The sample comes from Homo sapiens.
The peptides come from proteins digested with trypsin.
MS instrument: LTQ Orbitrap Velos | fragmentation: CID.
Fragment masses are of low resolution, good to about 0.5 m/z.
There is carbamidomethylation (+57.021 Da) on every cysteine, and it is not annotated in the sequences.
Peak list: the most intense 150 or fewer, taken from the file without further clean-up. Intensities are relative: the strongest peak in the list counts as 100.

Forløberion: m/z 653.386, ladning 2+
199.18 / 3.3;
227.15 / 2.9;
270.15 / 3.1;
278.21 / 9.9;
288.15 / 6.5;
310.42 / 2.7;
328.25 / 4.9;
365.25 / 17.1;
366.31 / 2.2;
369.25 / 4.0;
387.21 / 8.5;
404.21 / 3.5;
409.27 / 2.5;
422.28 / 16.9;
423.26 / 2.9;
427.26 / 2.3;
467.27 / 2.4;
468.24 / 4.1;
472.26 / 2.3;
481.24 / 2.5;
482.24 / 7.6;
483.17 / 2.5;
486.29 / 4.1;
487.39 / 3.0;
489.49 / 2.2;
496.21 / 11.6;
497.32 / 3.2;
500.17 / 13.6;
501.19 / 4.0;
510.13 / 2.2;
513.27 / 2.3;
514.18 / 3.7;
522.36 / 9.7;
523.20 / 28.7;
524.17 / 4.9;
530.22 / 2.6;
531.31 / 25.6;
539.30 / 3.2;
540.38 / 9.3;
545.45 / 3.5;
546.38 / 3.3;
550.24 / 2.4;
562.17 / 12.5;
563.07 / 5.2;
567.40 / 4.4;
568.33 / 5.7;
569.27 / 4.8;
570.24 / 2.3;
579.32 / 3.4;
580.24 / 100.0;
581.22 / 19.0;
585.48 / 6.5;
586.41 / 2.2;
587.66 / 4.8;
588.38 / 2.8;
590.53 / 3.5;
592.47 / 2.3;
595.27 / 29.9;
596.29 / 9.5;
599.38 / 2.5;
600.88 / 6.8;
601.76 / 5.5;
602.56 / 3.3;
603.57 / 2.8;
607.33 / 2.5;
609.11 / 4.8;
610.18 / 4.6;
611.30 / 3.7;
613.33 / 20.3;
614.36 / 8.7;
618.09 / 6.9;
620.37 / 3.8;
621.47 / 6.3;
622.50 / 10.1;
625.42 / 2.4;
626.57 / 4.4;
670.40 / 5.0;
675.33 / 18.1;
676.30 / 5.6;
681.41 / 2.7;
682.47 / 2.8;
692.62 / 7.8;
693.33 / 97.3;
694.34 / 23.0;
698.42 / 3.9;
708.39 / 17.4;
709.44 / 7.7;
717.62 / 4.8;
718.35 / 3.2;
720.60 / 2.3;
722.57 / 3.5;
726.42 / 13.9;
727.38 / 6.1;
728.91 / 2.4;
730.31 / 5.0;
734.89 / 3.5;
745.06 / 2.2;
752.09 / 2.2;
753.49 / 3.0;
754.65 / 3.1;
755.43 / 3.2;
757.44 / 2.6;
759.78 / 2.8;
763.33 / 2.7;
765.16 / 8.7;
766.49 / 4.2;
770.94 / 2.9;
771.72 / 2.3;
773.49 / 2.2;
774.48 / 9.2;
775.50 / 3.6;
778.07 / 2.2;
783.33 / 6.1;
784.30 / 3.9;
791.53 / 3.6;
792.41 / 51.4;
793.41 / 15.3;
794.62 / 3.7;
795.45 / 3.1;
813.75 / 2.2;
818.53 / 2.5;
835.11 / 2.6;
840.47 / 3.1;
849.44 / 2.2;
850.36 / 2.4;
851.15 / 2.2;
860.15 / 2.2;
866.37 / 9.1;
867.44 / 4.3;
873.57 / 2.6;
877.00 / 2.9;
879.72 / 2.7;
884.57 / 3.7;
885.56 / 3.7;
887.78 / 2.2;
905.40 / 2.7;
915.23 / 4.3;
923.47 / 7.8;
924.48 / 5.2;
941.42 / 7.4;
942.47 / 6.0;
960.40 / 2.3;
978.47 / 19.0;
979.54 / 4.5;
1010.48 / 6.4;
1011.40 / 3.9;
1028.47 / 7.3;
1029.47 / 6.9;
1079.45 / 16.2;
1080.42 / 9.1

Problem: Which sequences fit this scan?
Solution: LLTWVIGTGSPR[+6.0201] - confident

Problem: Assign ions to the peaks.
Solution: 227.15: b2, 278.21: y2, 328.25: b3, 365.25: y3, 366.31: y3 isotope, 404.21: y4-18, 422.28: y4, 423.26: y4 isotope, 486.29: a4, 496.21: b4-18, 497.32: b4-18 isotope, 514.18: b4, 523.20: y5, 524.17: y5 isotope, 531.31: y10-18(2+), 540.38: y10(2+), 562.17: y6-18, 563.07: y6-18 isotope, 580.24: y6, 581.22: y6 isotope, 595.27: b5-18, 596.29: b5-18 isotope, 613.33: b5, 614.36: b5 isotope, 675.33: y7-18, 693.33: y7, 694.34: y7 isotope, 708.39: b6-18, 709.44: b6-18 isotope, 726.42: b6, 727.38: b6 isotope, 774.48: y8-18, 775.50: y8-18 isotope, 783.33: b7, 784.30: b7 isotope, 792.41: y8, 793.41: y8 isotope, 866.37: b8-18, 867.44: b8-18 isotope, 884.57: b8, 923.47: b9-18, 924.48: b9-18 isotope, 941.42: b9, 978.47: y9, 979.54: y9 isotope, 1010.48: b10-18, 1011.40: b10-18 isotope, 1028.47: b10, 1079.45: y10, 1080.42: y10 isotope

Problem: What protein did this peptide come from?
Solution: Stalled ribosome sensor GCN1 (GCN1, Q92616), residues 1043 to 1054.

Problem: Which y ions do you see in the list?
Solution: y2, y3, y4, y5, y6, y7, y8, y9 and y10.